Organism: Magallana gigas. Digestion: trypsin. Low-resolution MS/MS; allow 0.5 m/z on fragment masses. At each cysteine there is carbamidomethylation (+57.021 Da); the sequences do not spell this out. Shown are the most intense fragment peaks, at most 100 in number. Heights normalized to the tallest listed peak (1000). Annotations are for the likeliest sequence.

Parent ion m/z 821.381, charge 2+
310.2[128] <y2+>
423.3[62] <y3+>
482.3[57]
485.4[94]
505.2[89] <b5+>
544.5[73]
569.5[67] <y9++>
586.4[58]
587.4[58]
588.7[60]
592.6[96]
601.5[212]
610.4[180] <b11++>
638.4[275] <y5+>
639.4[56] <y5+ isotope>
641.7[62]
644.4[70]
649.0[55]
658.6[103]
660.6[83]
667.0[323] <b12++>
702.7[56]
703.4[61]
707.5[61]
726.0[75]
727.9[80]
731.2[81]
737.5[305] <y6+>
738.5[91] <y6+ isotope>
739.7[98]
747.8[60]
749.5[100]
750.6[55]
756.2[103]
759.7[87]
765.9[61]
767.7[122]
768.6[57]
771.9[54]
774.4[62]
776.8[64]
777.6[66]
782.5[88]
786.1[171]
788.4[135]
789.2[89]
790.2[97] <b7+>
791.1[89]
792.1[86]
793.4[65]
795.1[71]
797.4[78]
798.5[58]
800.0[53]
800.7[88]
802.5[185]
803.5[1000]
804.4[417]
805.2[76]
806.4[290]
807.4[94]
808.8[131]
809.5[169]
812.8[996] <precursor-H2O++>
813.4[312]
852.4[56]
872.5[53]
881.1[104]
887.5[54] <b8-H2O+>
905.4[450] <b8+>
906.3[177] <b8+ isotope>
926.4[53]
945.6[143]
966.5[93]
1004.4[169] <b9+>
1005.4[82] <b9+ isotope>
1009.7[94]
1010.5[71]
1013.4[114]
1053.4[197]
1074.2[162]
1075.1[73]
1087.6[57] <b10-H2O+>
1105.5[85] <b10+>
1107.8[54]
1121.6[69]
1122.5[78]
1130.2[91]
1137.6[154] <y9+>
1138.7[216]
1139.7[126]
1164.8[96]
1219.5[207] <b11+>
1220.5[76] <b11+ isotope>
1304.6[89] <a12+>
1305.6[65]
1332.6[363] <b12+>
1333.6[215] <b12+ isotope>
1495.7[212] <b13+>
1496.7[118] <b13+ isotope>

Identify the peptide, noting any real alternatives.
- MGSNDREDVTNLYK 99%

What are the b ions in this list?
b5, b7, b8, b9, b10, b11, b12 and b13.

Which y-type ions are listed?
y2, y3, y5, y6 and y9.